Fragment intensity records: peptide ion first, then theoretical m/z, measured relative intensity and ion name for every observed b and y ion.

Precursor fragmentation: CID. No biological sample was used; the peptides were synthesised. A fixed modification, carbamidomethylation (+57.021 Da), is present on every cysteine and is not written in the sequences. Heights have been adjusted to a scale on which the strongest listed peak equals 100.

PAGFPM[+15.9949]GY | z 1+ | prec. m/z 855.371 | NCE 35
- 373.187 3 b4
- 386.138 3 y3
- 470.240 2 b5
- 483.191 100 y4
- 617.275 7 b6
- 630.259 5 y5
- 674.297 15 b7
- 687.281 5 y6
- 758.318 3 y7

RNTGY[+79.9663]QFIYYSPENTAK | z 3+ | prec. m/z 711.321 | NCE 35
- 218.150 1 y2
- 319.198 1 y3
- 330.172 4 y6++
- 373.688 2 y7++
- 400.658 2 b6++
- 433.241 2 y4
- 455.219 9 y8++
- 474.192 29 b7++
- 530.734 89 b8++
- 536.751 39 y9++
- 562.283 2 y5
- 593.293 8 y10++
- 612.266 98 b9++
- 659.336 80 y6
- 666.827 2 y11++
- 672.250 7 b5
- 693.798 79 b10++
- 737.314 83 b11++
- 746.368 100 y7
- 800.309 12 b6
- 850.361 4 b13++
- 880.882 2 y14++
- 907.383 4 b14++
- 909.431 78 y8
- 931.406 2 y15++
- 947.377 37 b7
- 957.907 12 b15++
- 993.425 16 b16++
- 1060.461 46 b8
- 1072.495 64 y9
- 1185.579 1 y10
- 1223.525 12 b9

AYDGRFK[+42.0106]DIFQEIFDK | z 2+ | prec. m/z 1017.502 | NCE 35
- 409.208 17 y3
- 522.292 16 y4
- 554.775 2 b9++
- 563.257 4 b5
- 628.309 1 b10++
- 651.335 10 y5
- 692.338 4 b11++
- 710.326 1 b6
- 756.859 15 b12++
- 779.393 7 y6
- 813.402 5 b13++
- 814.428 3 y12++
- 842.938 100 y13++
- 880.431 17 b7
- 886.936 5 b14++
- 900.452 7 y14++
- 926.462 21 y7
- 944.449 8 b15++
- 981.983 2 y15++
- 995.458 83 b8
- 1039.546 42 y8
- 1108.542 40 b9
- 1154.573 10 y9
- 1255.611 33 b10
- 1324.678 4 y10
- 1383.669 27 b11
- 1471.747 5 y11
- 1512.712 39 b12
- 1625.796 36 b13
- 1627.848 1 y12
- 1772.864 16 b14
- 1887.891 17 b15

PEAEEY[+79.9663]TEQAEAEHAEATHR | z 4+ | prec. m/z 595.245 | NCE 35
- 227.103 1 b2
- 242.635 3 y4++
- 298.140 2 b3
- 312.178 3 y2
- 317.486 1 y8+++
- 341.165 1 y9+++
- 342.675 1 y6++
- 407.858 4 y11+++
- 411.204 4 y7++
- 413.226 2 y3
- 427.182 6 b4
- 475.726 8 y8++
- 484.263 4 y4
- 493.559 5 y13+++
- 511.244 27 y9++
- 527.241 8 y14+++
- 556.225 13 b5
- 575.765 49 y10++
- 608.251 2 y15+++
- 611.284 69 y11++
- 613.305 4 y5
- 651.265 2 y16+++
- 675.313 100 y12++
- 684.342 2 y6
- 694.280 1 y17+++
- 717.959 5 y18+++
- 739.835 15 y13++
- 790.358 4 y14++
- 799.255 23 b6
- 821.401 1 y7
- 847.815 1 b14++
- 883.333 6 b15++
- 900.302 15 b7
- 947.854 2 b16++
- 1029.345 14 b8
- 1157.403 2 b9

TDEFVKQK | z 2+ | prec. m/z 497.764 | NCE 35
- 147.113 5 y1
- 217.082 51 b2
- 275.171 16 y2
- 325.205 3 y5++
- 346.124 33 b3
- 389.727 100 y6++
- 403.266 47 y3
- 424.711 1 b7++
- 447.240 48 y7++
- 502.335 13 y4
- 592.261 17 b5
- 649.403 68 y5
- 720.356 4 b6
- 778.446 64 y6
- 848.415 25 b7
- 893.473 5 y7

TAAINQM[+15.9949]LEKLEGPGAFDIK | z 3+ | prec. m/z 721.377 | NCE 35
- 244.129 6 b3
- 260.197 6 y2
- 357.213 5 b4
- 374.205 13 y7++
- 375.224 3 y3
- 402.716 6 y8++
- 471.256 2 b5
- 522.292 7 y4
- 523.779 2 y10++
- 558.790 25 b10++
- 587.827 9 y11++
- 593.329 9 y5
- 599.315 3 b6
- 615.332 29 b11++
- 650.351 6 y6
- 652.348 6 y12++
- 679.853 89 b12++
- 708.890 71 y13++
- 746.350 3 b7
- 747.404 62 y7
- 756.890 2 b14++
- 782.408 7 y14++
- 785.401 4 b15++
- 804.425 100 y8
- 820.919 9 b16++
- 846.437 5 y15++
- 859.434 4 b8
- 894.453 11 b17++
- 903.459 45 y16++
- 933.468 24 y9
- 951.967 12 b18++
- 960.001 30 y17++
- 988.477 17 b9
- 995.519 51 y18++
- 1008.509 9 b19++
- 1046.552 4 y10
- 1116.572 4 b10
- 1229.656 2 b11
- 1358.698 4 b12
- 1415.720 4 b13
- 1416.773 4 y13

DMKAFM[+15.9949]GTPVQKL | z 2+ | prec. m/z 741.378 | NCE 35
- 260.197 11 y2
- 370.659 6 b6++
- 375.170 3 b3
- 388.255 6 y3
- 445.244 1 y8++
- 446.207 13 b4
- 487.324 2 y4
- 498.220 2 b9++
- 547.754 2 b10++
- 554.297 3 y10++
- 584.377 52 y5
- 593.275 15 b5
- 611.783 5 b11++
- 618.344 20 y11++
- 675.831 23 b12++
- 683.865 100 y12++
- 685.424 29 y6
- 797.332 3 b7
- 889.481 14 y8
- 898.380 27 b8
- 995.432 1 b9
- 1036.550 22 y9
- 1094.501 18 b10
- 1107.587 29 y10
- 1222.559 25 b11
- 1235.682 2 y11